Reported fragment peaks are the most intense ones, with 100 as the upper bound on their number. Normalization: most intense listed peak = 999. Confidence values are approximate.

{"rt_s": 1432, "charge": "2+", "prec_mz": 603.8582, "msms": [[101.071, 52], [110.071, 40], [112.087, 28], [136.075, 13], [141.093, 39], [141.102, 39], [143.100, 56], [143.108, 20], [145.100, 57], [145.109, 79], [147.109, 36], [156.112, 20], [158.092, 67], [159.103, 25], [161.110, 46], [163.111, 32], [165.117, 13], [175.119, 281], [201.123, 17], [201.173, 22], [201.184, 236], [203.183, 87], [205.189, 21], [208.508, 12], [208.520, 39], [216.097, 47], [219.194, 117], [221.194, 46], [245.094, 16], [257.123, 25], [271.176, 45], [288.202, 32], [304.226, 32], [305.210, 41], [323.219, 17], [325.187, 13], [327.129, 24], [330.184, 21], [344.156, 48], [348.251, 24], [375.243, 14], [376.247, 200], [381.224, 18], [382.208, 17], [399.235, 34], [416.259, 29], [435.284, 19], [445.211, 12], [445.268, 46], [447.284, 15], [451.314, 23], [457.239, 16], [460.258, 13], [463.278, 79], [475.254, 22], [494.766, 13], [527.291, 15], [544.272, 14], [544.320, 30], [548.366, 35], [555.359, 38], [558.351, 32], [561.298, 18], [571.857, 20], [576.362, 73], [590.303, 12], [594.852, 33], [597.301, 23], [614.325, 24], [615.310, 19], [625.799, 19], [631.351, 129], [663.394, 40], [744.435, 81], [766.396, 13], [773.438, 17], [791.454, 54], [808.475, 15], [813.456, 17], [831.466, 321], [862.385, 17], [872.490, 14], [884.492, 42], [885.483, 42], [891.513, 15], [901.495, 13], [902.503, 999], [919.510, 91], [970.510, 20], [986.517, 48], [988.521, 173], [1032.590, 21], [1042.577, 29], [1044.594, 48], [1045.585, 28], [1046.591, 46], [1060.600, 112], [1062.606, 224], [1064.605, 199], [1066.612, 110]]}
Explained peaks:
| m/z | ion |
|---|---|
| 175.119 | y1 +R |
| 288.202 | y2 +I |
| 416.259 | y3 +Q |
| 544.320 | y4 +Q |
| 631.351 | y5 +S |
| 744.435 | y6 +I |
| 831.466 | y7 +S |
| 376.247 | b1 +[iTRAQ8plex]-A |
| 463.278 | b2 +S |
| 576.362 | b3 +I |
| 663.394 | b4 +S |
| 791.454 | b5 +Q |
| 919.510 | b6 +Q |
| 1032.590 | b7 +I |
| 158.092 | y1-NH3 |
| 271.176 | y2-NH3 |
| 399.235 | y3-NH3 |
| 527.291 | y4-NH3 |
| 614.325 | y5-NH3 |
| 813.456 | y7-H2O |
| 445.268 | b2-H2O |
| 558.351 | b3-H2O |
| 773.438 | b5-H2O |
| 901.495 | b6-H2O |
| 348.251 | a1 |
| 435.284 | a2 |
| 548.366 | a3 |
| 891.513 | a6 |
| 594.852 | p-H2O 2+ |
| 201.123 | SI internal |
| 216.097 | SQ internal |
| 257.123 | QQ internal |
| 344.156 | SQQ internal |
| 457.239 | ISQQ internal |
| 101.071 | Imm-Q |
| 112.087 | Imm-R-NH3 |
| 305.210 | tag ion |
Matches:
1. [iTRAQ8plex]-ASISQQIR	firm, 99%
Mods: an iTRAQ 8-plex tag on the N-terminus; Formula: C44[13C]7H91N16[15N]O16; Share of listed intensity explained: 37%; Backbone bonds with an ion: 7 of 7; Measured neutral mass: 1205.702 Da

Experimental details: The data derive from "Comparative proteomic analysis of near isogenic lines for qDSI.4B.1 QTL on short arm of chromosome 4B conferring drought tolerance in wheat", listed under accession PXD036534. Source organism: Triticum aestivum. Conditions of this sample: strain: near-isogenic line pair qDSI.4B.1-8; material: flag leaf; time: 7 days after anthesis; fraction: 8. For digestion, trypsin was used. The mass spectrometer used for acquisition was Q Exactive HF.